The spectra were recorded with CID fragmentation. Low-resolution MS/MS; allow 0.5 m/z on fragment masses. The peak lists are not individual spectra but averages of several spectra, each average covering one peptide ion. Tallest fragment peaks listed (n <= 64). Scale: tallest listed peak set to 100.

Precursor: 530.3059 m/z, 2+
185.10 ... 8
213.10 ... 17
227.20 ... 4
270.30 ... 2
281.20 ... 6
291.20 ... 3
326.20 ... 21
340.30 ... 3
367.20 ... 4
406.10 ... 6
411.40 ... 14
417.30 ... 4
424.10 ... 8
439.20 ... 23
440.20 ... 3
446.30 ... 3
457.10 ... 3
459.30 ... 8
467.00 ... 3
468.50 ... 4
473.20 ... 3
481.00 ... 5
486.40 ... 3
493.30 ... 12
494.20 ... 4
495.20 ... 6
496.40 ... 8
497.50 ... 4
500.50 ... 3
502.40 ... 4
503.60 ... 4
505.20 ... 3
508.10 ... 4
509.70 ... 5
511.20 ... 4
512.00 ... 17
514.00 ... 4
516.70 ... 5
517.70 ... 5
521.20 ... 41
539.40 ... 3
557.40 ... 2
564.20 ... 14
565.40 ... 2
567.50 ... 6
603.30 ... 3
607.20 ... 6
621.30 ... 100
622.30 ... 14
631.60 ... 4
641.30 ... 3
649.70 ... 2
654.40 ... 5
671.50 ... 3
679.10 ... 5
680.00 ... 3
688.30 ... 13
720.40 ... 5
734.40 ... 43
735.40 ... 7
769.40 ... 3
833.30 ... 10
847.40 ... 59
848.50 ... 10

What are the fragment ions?
185.10 [a2+] | 213.10 [b2+] | 291.20 [y3+] | 326.20 [b3+] | 406.10 [y4+] | 411.40 [a4+] | 424.10 [y9++] | 439.20 [b4+] | 440.20 [b4+ M+1] | 493.30 [y5+] | 494.20 [y5+ M+1] | 496.40 [b5+] | 521.20 [p-H2O++] | 564.20 [y6+] | 603.30 [y7-H2O+] | 621.30 [y7+] | 622.30 [y7+ M+1] | 654.40 [b7+] | 734.40 [y8+] | 735.40 [y8+ M+1] | 769.40 [b8+] | 847.40 [y9+] | 848.50 [y9+ M+1]

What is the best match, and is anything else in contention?
1. VLLLGASDSGK	99%

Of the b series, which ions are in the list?
b2, b3, b4, b5, b7 and b8.